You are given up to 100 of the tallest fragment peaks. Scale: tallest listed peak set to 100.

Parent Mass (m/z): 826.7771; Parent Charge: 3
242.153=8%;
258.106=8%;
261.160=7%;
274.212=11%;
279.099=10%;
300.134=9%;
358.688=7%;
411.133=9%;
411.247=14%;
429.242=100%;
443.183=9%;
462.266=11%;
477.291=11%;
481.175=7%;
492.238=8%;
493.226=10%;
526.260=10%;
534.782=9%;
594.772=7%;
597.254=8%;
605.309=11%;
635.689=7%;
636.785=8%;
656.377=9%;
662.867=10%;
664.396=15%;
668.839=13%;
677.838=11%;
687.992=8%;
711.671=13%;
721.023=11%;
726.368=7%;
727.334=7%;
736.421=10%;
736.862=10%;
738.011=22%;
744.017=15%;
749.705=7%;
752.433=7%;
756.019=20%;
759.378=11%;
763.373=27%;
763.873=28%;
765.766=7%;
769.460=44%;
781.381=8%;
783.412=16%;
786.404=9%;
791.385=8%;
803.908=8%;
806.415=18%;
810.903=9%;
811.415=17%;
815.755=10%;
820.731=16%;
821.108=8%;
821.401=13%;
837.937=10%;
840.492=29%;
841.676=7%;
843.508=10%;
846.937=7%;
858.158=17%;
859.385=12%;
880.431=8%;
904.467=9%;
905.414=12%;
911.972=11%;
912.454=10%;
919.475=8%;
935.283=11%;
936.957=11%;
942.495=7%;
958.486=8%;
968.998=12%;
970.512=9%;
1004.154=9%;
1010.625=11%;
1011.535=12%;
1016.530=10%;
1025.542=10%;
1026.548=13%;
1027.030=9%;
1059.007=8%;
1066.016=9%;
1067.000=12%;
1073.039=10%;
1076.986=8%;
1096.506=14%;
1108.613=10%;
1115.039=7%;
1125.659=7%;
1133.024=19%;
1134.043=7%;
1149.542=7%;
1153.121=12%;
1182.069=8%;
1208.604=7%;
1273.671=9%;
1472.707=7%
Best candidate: SASPIHFATVGASQNGIALNLPANK
Reliability: confident, 99%
Chemical formula: C109H176N32O34
Precursor mass error: +2.7 ppm
Intensity explained: 36%
Bond coverage: 12 of 24
Source protein: Cell wall protein PhiA (CHGG_03705, Q2H3E1)
Protein's organism: Chaetomium globosum
Stretches of unproven order: S1-A8, A12-Q14, N15-G16, P22-A23, N24-K25
Peak identities: 261.160 y2 | 429.242 y4 | 656.377 y6 | 769.460 y7 | 840.492 y8 | 477.291 y9²⁺ | 811.415 b8 | 912.454 b9 | 1011.535 b10 | 534.782 b11²⁺ | 677.838 b14²⁺ | 763.373 b16²⁺ | 911.972 b19²⁺ | 968.998 b20²⁺ | 1025.542 b21²⁺ | 752.433 y7-NH3 | 1108.613 y22-NH3²⁺ | 1208.604 b13-H2O | 668.839 b14-H2O²⁺ | 810.903 b17-H2O²⁺ | 846.937 b18-NH3²⁺ | 1016.530 b21-H2O²⁺ | 783.412 a8 | 821.108 precursor-NH3³⁺ | 763.873 b16²⁺ iso1

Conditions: organism=Chaetomium globosum. Experimental condition: material: secretome; medium: Mandels medium with 10 g/L arabinoxylan; extract: streptavidin bead pull-down, tryptic digest. The digest was prepared with trypsin. The instrument was timsTOF HT.